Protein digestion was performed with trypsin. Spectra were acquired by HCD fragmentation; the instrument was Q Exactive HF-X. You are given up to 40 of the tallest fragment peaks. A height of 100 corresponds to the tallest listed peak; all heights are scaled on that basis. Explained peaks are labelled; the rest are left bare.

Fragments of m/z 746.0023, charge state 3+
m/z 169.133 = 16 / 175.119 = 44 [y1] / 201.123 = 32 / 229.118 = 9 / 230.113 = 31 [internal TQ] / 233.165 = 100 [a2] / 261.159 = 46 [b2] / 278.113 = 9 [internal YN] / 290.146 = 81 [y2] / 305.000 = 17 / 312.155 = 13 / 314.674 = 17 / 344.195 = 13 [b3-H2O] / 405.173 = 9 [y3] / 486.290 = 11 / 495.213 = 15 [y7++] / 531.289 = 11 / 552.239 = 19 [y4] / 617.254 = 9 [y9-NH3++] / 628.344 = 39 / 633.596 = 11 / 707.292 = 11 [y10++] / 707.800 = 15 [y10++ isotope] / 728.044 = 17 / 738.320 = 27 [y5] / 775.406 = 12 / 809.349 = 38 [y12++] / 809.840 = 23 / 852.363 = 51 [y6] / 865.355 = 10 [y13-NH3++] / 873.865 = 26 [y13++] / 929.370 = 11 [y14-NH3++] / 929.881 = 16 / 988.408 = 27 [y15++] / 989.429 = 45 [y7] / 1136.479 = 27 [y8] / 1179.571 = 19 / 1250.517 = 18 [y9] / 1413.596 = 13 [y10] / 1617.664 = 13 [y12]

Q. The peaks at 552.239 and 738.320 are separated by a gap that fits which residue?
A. The separation is 186.081, consistent with tryptophan (W) at residue mass 186.079.

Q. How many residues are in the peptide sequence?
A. A total of 17 residues.

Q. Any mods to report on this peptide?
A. No reportable modification.

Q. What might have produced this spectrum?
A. FLTQEGFYNFHNWFDDR (99%)